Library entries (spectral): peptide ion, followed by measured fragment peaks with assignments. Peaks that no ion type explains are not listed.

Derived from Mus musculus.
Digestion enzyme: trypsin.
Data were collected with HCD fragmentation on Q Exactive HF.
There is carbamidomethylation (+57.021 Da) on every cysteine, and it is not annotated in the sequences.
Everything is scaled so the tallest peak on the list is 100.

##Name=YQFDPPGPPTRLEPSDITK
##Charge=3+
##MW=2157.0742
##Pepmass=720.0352
215.139 = 2 IT internal
230.150 = 3 y2-H2O
248.161 = 10 y2
264.134 = 2 a2
275.102 = 13 b2-NH3
292.129 = 40 b2
361.244 = 6 y3
439.196 = 2 b3
537.198 = 3 b4-NH3
660.356 = 6 y6
677.373 = 4 y12 2+
705.881 = 4 y13 2+
754.408 = 15 y14 2+
793.935 = 7 y15-H2O 2+
794.429 = 7 y15-NH3 2+
802.935 = 100 y15 2+
933.985 = 5 y17 2+
982.442 = 2 b9-NH3
1410.770 = 2 y13
//
Est. probability: 0.99